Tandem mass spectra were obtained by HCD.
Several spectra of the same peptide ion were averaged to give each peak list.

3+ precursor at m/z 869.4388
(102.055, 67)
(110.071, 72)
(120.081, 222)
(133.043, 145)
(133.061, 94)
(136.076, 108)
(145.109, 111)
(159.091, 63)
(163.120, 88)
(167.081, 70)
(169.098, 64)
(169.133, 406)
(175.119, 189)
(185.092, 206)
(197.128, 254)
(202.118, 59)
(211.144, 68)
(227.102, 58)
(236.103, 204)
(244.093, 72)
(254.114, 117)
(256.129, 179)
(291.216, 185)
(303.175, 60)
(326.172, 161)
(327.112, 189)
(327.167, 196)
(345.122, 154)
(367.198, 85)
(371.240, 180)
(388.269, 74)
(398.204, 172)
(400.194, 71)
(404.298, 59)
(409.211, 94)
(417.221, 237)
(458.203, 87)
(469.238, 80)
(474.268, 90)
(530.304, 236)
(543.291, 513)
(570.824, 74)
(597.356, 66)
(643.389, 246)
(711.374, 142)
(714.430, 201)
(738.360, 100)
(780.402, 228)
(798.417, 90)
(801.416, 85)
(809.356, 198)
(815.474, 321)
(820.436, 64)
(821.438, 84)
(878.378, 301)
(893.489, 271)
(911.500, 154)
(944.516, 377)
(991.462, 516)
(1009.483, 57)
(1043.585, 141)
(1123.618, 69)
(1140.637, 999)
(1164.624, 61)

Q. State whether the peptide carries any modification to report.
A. Yes (an iTRAQ 4-plex tag on the N-terminus, phosphorylation on S4 and carbamidomethylation on C11).

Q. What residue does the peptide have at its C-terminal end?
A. R (arginine).

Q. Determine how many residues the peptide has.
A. It contains 22 residues.

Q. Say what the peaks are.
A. 175.119 (y1) | 303.175 (y2) | 417.221 (y3) | 530.304 (y4) | 643.389 (y5) | 714.430 (y6) | 815.474 (y7) | 944.516 (y8) | 1043.585 (y9) | 1140.637 (y10) | 570.824 (y10++) | 474.268 (b3) | 809.356 (b6) | 400.194 (y3-NH3) | 1123.618 (y10-NH3) | 543.291 (b4-H3PO4) | 711.374 (b6-H3PO4) | 798.417 (b7-H3PO4) | 878.378 (b7-H2O) | 911.500 (b8-H3PO4) | 991.462 (b8-H2O) | 167.081 (internal PS-H2O) | 169.098 (internal PA) | 169.133 (internal PV-CO) | 185.092 (internal PS) | 197.128 (internal PV) | 211.144 (internal LP) | 256.129 (internal PAS) | 326.172 (internal PVE) | 327.112 (internal PSC[Carbamidomethyl]-H2O) | 345.122 (internal PSC[Carbamidomethyl]) | 458.203 (internal LPSC[Carbamidomethyl]) | 102.055 (Imm-E) | 133.043 (Imm-C(cam)) | 145.109 (intact tag)

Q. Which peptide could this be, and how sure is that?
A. [iTRAQ4plex]-LSES[Phospho]PASLPSC[Carbamidomethyl]LPVETALINQR
Confidence in the match: confident, 98%
Other possibilities: n/a

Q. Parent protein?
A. Autophagy-related protein 2 homolog A (Atg2a, Q6P4T0), residues 1240 to 1261.

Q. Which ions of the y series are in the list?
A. y1, y2, y3, y4, y5, y6, y7, y8, y9 and y10.

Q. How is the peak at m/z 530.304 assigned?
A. The ion y4 accounts for m/z 530.304: the last 4 residues (INQR), charge 1+.

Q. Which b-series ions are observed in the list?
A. b3 and b6.